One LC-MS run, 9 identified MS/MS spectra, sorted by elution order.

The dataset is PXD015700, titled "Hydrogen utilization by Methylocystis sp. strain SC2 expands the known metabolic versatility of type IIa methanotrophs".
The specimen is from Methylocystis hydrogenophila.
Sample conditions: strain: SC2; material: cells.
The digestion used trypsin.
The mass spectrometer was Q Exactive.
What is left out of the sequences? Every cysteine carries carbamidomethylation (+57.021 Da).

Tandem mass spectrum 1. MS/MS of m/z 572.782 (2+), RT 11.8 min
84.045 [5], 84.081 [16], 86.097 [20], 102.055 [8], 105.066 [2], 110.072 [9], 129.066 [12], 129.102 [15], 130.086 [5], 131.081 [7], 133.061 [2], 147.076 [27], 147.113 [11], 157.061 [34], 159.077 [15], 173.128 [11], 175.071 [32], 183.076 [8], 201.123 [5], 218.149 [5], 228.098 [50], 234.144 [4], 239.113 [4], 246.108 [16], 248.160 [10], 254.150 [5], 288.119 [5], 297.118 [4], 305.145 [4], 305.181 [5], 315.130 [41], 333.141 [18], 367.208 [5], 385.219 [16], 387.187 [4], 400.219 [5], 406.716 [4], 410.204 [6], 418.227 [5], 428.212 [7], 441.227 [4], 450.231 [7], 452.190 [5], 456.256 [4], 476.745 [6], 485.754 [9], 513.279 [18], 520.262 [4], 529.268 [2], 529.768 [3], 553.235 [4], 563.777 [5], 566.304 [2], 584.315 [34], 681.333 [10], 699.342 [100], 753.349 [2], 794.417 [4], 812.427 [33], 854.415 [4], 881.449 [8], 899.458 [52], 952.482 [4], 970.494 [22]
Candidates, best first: {"SSASIDAGAHTK": 0.99}
Mods: none; Backbone bonds with an ion: 11 of 11; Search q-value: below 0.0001
What each peak is: 84.081 -> imm(K-NH3); 86.097 -> imm(L/I); 110.072 -> imm(H); 129.066 -> internal AG; 129.102 -> y1-H2O; 130.086 -> y1-NH3; 131.081 -> internal SA-CO; 147.076 -> a2; 147.113 -> y1; 157.061 -> b2-H2O; 159.077 -> internal SA; 173.128 -> internal SI-CO; 175.071 -> b2; 201.123 -> internal SI; 228.098 -> b3-H2O; 239.113 -> internal HT; 246.108 -> b3; 248.160 -> y2; 305.145 -> a4; 315.130 -> b4-H2O; 333.141 -> b4; 367.208 -> y3-H2O; 385.219 -> y3; 387.187 -> internal ASID; 406.716 -> y8++; 428.212 -> b5-H2O; 441.227 -> y9-H2O++; 450.231 -> y9++; 456.256 -> y4; 476.745 -> y10-H2O++; 485.754 -> y10++; 513.279 -> y5; 520.262 -> y11-H2O++; 529.268 -> y11++; 563.777 -> p-H2O++; 566.304 -> y6-H2O; 584.315 -> y6; 681.333 -> y7-H2O; 699.342 -> y7; 794.417 -> y8-H2O; 812.427 -> y8; 881.449 -> y9-H2O; 899.458 -> y9; 952.482 -> y10-H2O; 970.494 -> y10

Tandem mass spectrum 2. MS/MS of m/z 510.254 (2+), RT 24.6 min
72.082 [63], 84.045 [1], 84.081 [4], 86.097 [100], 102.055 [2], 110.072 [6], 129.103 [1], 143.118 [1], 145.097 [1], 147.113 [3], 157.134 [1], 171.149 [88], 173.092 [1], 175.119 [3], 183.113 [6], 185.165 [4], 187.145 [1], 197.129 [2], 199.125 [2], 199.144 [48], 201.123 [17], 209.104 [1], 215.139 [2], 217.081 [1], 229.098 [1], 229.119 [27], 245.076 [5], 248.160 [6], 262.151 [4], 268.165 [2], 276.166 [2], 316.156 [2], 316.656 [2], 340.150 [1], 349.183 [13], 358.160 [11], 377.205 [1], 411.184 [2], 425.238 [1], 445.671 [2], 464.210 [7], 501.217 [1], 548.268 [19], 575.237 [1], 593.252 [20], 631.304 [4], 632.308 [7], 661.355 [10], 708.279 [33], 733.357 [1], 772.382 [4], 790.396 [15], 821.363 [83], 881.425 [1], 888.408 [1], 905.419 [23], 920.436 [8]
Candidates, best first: {"VVLDEDSSR": 0.99}
Mods: none; Backbone bonds with an ion: 8 of 8; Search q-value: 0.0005; Protein: Transcription termination/antitermination protein NusA (nusA, A0ABX6EI30)
What each peak is: 72.082 -> imm(V); 84.045 -> imm(E-H2O); 86.097 -> imm(L/I); 102.055 -> imm(E); 171.149 -> a2; 175.119 -> y1; 199.144 -> b2; 201.123 -> internal LD-CO; 217.081 -> internal DE-CO; 229.119 -> internal LD; 245.076 -> internal DE; 262.151 -> y2; 340.150 -> internal LDE-H2O; 349.183 -> y3; 358.160 -> internal LDE; 411.184 -> y7++; 464.210 -> y4; 575.237 -> y5-H2O; 593.252 -> y5; 708.279 -> y6; 821.363 -> y7; 920.436 -> y8

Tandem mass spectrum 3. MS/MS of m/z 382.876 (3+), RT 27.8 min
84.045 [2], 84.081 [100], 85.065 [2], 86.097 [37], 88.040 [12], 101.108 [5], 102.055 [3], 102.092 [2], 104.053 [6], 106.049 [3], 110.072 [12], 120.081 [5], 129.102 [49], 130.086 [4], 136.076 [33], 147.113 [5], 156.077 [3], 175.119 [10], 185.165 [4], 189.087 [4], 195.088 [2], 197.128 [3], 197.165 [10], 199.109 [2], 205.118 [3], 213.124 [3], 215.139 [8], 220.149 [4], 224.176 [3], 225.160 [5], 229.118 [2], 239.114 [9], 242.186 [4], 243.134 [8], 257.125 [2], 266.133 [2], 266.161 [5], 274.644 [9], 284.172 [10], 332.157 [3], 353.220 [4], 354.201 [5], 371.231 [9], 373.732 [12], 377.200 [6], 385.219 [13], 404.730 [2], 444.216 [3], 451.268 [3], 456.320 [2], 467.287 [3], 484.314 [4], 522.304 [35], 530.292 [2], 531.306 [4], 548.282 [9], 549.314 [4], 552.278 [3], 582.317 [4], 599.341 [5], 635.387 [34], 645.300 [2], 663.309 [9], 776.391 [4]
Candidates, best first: {"KLEIDYTHK": 0.99}
Mods: none; Backbone bonds with an ion: 7 of 8; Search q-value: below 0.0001; Protein: Elongation factor G (fusA, A0A3G8M7C7)
What each peak is: 84.045 -> imm(E-H2O); 84.081 -> imm(K-NH3); 86.097 -> imm(L/I); 88.040 -> imm(D); 101.108 -> a1; 102.055 -> imm(E); 110.072 -> imm(H); 129.102 -> y1-H2O; 130.086 -> y1-NH3; 136.076 -> imm(Y); 147.113 -> y1; 224.176 -> b2-H2O; 225.160 -> b2-NH3; 242.186 -> b2; 266.133 -> y4-NH3++; 266.161 -> y2-H2O; 274.644 -> y4++; 284.172 -> y2; 332.157 -> y5++; 353.220 -> b3-H2O; 354.201 -> b3-NH3; 371.231 -> b3; 377.200 -> p-NH3+++; 385.219 -> y3; 444.216 -> y7-H2O++; 456.320 -> a4; 467.287 -> b4-NH3; 484.314 -> b4; 548.282 -> y4; 582.317 -> b5-NH3; 599.341 -> b5; 645.300 -> y5-H2O; 663.309 -> y5; 776.391 -> y6

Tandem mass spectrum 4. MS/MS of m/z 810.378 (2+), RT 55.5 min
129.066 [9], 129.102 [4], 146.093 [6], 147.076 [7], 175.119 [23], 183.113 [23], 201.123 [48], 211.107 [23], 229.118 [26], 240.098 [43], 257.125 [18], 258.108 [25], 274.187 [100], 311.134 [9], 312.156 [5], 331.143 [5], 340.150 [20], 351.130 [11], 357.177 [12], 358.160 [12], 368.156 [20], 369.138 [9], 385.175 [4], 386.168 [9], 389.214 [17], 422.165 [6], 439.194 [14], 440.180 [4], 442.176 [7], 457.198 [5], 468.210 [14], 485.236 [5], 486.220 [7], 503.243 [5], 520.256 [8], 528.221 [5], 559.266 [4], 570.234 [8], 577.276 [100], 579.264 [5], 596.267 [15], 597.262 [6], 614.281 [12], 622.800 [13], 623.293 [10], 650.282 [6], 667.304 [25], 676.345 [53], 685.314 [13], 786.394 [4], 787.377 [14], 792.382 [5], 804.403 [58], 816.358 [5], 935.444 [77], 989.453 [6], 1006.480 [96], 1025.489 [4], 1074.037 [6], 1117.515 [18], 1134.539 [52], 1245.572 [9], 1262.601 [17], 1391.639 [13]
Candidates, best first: {"EVEQQAMQVGMDVR": 0.99}
Mods: none; Backbone bonds with an ion: 12 of 13; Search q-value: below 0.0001
What each peak is: 175.119 -> y1; 201.123 -> a2; 211.107 -> b2-H2O; 229.118 -> b2; 240.098 -> internal EQ-H2O; 257.125 -> internal QQ; 258.108 -> internal EQ; 274.187 -> y2; 331.143 -> internal QAM; 340.150 -> b3-H2O; 357.177 -> internal VEQ; 358.160 -> b3; 368.156 -> internal EQQ-H2O; 386.168 -> internal EQQ; 389.214 -> y3; 468.210 -> b4-H2O; 485.236 -> internal VEQQ; 486.220 -> b4; 520.256 -> y4; 559.266 -> y5-H2O; 577.276 -> y5; 596.267 -> b5-H2O; 614.281 -> b5; 622.800 -> y11-H2O++; 623.293 -> y11-NH3++; 667.304 -> b6-H2O; 676.345 -> y6; 685.314 -> b6; 786.394 -> y7-H2O; 787.377 -> y7-NH3; 804.403 -> y7; 816.358 -> b7; 935.444 -> y8; 989.453 -> y9-NH3; 1006.480 -> y9; 1117.515 -> y10-NH3; 1134.539 -> y10; 1245.572 -> y11-NH3; 1262.601 -> y11; 1391.639 -> y12

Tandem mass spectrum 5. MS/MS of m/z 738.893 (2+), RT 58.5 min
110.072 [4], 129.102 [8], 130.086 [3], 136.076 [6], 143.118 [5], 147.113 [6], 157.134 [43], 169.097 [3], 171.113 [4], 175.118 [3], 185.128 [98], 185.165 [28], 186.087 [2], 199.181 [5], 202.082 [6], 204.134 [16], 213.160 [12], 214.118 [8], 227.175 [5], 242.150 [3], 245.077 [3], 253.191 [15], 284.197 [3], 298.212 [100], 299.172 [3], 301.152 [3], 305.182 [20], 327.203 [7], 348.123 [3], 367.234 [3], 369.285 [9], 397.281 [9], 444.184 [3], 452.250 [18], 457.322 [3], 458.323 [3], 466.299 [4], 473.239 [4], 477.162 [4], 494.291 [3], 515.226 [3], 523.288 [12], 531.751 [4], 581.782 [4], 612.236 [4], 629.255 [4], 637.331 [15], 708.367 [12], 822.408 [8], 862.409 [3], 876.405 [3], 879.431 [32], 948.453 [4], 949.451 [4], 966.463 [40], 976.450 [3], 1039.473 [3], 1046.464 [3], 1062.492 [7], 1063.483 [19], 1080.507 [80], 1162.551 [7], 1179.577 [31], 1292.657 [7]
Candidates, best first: {"ALLVNSGNANAFTGK": 0.99}
Mods: none; Backbone bonds with an ion: 13 of 14; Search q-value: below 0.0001
What each peak is: 129.102 -> y1-H2O; 130.086 -> y1-NH3; 147.113 -> y1; 157.134 -> a2; 185.128 -> b2; 185.165 -> internal LV-CO; 186.087 -> internal NA; 199.181 -> internal LL-CO; 202.082 -> internal NS; 204.134 -> y2; 213.160 -> internal LV; 214.118 -> internal VN; 227.175 -> internal LL; 298.212 -> b3; 301.152 -> internal VNS; 305.182 -> y3; 327.203 -> internal LVN; 369.285 -> a4; 397.281 -> b4; 452.250 -> y4; 523.288 -> y5; 531.751 -> y11-H2O++; 581.782 -> y12-NH3++; 637.331 -> y6; 708.367 -> y7; 822.408 -> y8; 862.409 -> y9-NH3; 879.431 -> y9; 948.453 -> y10-H2O; 949.451 -> y10-H2O isotope; 966.463 -> y10; 1062.492 -> y11-H2O; 1063.483 -> y11-NH3; 1080.507 -> y11; 1162.551 -> y12-NH3; 1179.577 -> y12; 1292.657 -> y13

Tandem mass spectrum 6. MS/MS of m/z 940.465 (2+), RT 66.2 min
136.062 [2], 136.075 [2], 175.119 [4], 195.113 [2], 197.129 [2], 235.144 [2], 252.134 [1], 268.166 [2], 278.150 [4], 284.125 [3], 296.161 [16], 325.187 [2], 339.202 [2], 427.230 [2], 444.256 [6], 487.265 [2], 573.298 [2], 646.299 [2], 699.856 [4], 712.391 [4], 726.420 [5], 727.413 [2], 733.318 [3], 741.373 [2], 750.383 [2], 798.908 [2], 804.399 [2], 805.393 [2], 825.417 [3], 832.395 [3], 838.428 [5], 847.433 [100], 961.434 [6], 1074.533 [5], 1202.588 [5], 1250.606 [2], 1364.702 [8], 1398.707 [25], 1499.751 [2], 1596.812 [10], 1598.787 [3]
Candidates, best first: {"DAPPTPVQIEVCEPTAR": 0.99}
Mods: only the fixed ones; Backbone bonds with an ion: 12 of 16; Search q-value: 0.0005
What each peak is: 175.119 -> y1; 195.113 -> internal PP; 197.129 -> internal PV; 278.150 -> internal PPT-H2O; 284.125 -> b3; 296.161 -> internal PPT; 325.187 -> internal PVQ; 427.230 -> y4-NH3; 444.256 -> y4; 573.298 -> y5; 699.856 -> y12++; 733.318 -> y6; 741.373 -> y13-H2O++; 750.383 -> y13++; 798.908 -> y14++; 832.395 -> y7; 838.428 -> y15-H2O++; 847.433 -> y15++; 961.434 -> y8; 1074.533 -> y9; 1202.588 -> y10; 1398.707 -> y12; 1499.751 -> y13; 1596.812 -> y14

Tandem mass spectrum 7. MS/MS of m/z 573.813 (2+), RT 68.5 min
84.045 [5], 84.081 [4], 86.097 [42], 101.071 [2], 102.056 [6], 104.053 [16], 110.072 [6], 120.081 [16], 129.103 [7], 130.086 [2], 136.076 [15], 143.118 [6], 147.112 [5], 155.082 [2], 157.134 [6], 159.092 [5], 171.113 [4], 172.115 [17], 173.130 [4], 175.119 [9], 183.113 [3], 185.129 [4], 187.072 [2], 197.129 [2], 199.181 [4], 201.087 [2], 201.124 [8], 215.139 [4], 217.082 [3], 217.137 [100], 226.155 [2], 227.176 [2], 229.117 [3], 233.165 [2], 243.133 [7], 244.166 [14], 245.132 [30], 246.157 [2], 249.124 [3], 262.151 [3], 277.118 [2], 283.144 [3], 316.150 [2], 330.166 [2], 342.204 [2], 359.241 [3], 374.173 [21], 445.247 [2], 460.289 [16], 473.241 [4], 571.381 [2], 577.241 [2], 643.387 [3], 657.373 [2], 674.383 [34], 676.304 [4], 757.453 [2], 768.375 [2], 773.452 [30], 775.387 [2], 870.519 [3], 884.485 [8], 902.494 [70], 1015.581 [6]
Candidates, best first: {"MIEVVDTLAR": 0.99}
Mods: none; Backbone bonds with an ion: 8 of 9; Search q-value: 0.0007
What each peak is: 84.045 -> imm(E-H2O); 86.097 -> imm(L/I); 102.056 -> imm(E); 104.053 -> imm(M); 157.134 -> internal LA-CO; 175.119 -> y1; 185.129 -> internal LA; 197.129 -> internal TL-H2O; 201.124 -> internal EV-CO; 215.139 -> internal TL; 217.082 -> internal DT; 217.137 -> a2; 229.117 -> internal EV; 243.133 -> internal IE; 245.132 -> b2; 246.157 -> y2; 316.150 -> internal VDT; 330.166 -> internal DTL; 342.204 -> internal IEV; 359.241 -> y3; 374.173 -> b3; 445.247 -> a4; 460.289 -> y4; 473.241 -> b4; 674.383 -> y6; 773.452 -> y7; 884.485 -> y8-H2O; 902.494 -> y8; 1015.581 -> y9

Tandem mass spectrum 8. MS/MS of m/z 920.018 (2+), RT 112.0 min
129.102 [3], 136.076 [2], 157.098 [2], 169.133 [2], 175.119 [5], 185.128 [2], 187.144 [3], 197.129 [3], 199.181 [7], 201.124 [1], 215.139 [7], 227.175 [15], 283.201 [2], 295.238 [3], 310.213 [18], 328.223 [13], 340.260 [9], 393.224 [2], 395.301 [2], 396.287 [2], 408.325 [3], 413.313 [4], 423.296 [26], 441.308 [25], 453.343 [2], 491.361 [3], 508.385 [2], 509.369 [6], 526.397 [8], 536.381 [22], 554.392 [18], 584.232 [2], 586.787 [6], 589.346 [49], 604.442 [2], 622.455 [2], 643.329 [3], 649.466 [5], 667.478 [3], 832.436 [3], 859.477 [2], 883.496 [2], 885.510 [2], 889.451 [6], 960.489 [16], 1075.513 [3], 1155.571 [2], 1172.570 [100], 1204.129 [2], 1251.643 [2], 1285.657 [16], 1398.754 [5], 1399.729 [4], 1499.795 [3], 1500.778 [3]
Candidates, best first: {"LLLTLLPDAGGADPVAFR": 0.99}
Mods: none; Backbone bonds with an ion: 12 of 17; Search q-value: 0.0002
What each peak is: 169.133 -> internal PV-CO; 175.119 -> y1; 187.144 -> internal LT-CO; 197.129 -> internal PV; 199.181 -> a2; 215.139 -> internal LT; 227.175 -> b2; 310.213 -> internal LLT-H2O; 328.223 -> internal LLT; 340.260 -> b3; 393.224 -> y3; 413.313 -> a4; 423.296 -> b4-H2O; 441.308 -> b4; 526.397 -> a5; 536.381 -> b5-H2O; 554.392 -> b5; 586.787 -> y12++; 589.346 -> y5; 643.329 -> y13++; 649.466 -> b6-H2O; 667.478 -> b6; 832.436 -> y8; 889.451 -> y9; 960.489 -> y10; 1075.513 -> y11; 1172.570 -> y12; 1285.657 -> y13; 1499.795 -> y15

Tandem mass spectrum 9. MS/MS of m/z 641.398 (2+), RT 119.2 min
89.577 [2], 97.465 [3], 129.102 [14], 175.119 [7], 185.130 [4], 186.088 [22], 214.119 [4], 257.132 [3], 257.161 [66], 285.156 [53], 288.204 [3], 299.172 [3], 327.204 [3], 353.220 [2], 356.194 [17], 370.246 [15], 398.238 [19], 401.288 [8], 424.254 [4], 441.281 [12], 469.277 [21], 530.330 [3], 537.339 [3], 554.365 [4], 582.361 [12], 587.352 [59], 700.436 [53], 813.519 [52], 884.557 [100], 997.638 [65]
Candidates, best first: {"AGGVIAILGELLR": 0.99}
Mods: none; Backbone bonds with an ion: 10 of 12; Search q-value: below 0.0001; Protein: Dihydroxy-acid dehydratase (ilvD, A0A3G8M386)
What each peak is: 175.119 -> y1; 185.130 -> internal IA; 186.088 -> b3; 214.119 -> internal GGV; 257.161 -> a4; 285.156 -> b4; 288.204 -> y2; 327.204 -> internal GGVI; 370.246 -> a5; 398.238 -> b5; 401.288 -> y3; 441.281 -> a6; 469.277 -> b6; 530.330 -> y4; 554.365 -> a7; 582.361 -> b7; 587.352 -> y5; 700.436 -> y6; 813.519 -> y7; 884.557 -> y8; 997.638 -> y9